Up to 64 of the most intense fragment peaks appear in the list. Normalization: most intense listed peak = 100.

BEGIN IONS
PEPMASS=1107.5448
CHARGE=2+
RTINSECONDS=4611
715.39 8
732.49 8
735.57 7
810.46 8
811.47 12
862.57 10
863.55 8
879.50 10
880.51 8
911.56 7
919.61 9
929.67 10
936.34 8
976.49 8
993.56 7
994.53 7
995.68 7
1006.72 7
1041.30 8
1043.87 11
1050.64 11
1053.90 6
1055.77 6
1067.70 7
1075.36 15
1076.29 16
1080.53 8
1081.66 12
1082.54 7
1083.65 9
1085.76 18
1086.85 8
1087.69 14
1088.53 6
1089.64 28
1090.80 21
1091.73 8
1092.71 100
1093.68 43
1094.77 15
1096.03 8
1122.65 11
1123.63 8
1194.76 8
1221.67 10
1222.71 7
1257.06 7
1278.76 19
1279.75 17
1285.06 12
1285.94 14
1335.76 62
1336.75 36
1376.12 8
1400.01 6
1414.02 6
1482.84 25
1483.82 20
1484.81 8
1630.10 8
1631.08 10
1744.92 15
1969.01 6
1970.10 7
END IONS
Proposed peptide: NLEIDFFGGEPLM(+15.99)NFEVVK
Posterior probability: 99%
Mods: oxidation on M13; Explained intensity: 54%; Protein match: Radical SAM-family protein (CD630_27490, Q183I6); Residues: 146-164; Observed mass: 2213.075 Da; Order taken from the database: L2-E3, D5-F6, L12-M13, N14-K19
Annotated peaks:
| m/z | ion |
|---|---|
| 715.39 | b_6-NH3+ |
| 732.49 | b_6+ |
| 735.57 | y_6+ |
| 862.57 | b_7-NH3+ |
| 879.50 | b_7+ |
| 919.61 | b_8-NH3+ |
| 929.67 | y_16++ |
| 976.49 | b_9-NH3+ |
| 993.56 | b_9+ |
| 995.68 | y_8+ |
| 1050.64 | y_18++ |
| 1092.71 | y_9+ |
| 1093.68 | y_9+ isotope |
| 1122.65 | b_10+ |
| 1123.63 | b_10+ isotope |
| 1221.67 | y_10+ |
| 1222.71 | y_10+ isotope |
| 1278.76 | y_11+ |
| 1279.75 | y_11+ isotope |
| 1335.76 | y_12+ |
| 1336.75 | y_12+ isotope |
| 1482.84 | y_13+ |
| 1483.82 | y_13+ isotope |
| 1744.92 | y_15+ |

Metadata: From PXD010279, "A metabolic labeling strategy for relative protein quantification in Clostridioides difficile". organism=Clostridioides difficile 630. Sample details: strain: 630Δerm; material: cells; extract: cytosolic protein fraction; medium: brain heart infusion (BHI) complex medium; time: late exponential phase; internal standard: 15N-labelled cells grown on 15N-CDCM. The peptides come from proteins digested with trypsin. Instrument = LTQ Orbitrap Velos; fragmentation = CID. Fragments were measured at unit resolution, so match them within 0.5 m/z.